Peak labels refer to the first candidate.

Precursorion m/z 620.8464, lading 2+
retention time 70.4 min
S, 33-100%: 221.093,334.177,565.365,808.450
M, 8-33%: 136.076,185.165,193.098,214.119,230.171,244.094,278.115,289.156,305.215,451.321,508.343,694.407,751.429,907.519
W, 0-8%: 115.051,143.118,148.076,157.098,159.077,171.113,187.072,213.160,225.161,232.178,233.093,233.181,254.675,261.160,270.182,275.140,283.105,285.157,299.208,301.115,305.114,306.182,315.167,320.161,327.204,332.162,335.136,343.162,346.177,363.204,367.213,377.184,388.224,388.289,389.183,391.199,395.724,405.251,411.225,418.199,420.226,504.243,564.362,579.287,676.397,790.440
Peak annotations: y1 (451.321), y2 (508.343), y3 (565.365), y4 (694.407), y5 (751.429), y6 (808.450), y7 (907.519), b2 (221.093), b3 (334.177), y4-H2O (676.397), y5-H2O++ (367.213), y6-H2O (790.440), y6-H2O++ (395.724), a2 (193.098), a3 (306.182), int(GG) (115.051), int(GL-CO) (143.118), int(VG) (157.098), int(GE-CO) (159.077), int(GL) (171.113), int(LV-CO) (185.165), int(GE) (187.072), int(LV) (213.160), int(VGG) (214.119), int(GGE) (244.094), int(GLV) (270.182), int(GGEG) (301.115), int(GLVG) (327.204), int(VGGE) (343.162), immonium Y (136.076), whole tag (305.215)
Proposed sequence: YGLVGGEGGK[+304.2071] (0.99)
Mods: a TMTpro tag on K10
Elemental formula: C49[13C]7H90N12[15N]2O17
Precursor mass error: -0.1 ppm
Explained intensity: 81%
Bonds covered: 8 of 9
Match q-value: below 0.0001
Species: Mus musculus
Precursor neutral mass: 1239.678 Da
Order not shown by the fragments: Y1-G2

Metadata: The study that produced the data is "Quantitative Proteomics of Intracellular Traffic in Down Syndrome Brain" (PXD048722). Species of origin: Mus musculus. Experimental condition: strain: Ts65Dn x B6C3F1 offspring; material: cerebral cortex synaptic fraction; extract: Triton-insoluble synaptic fraction. Digestion enzyme: trypsin. The mass spectrometer used for acquisition was Orbitrap Fusion.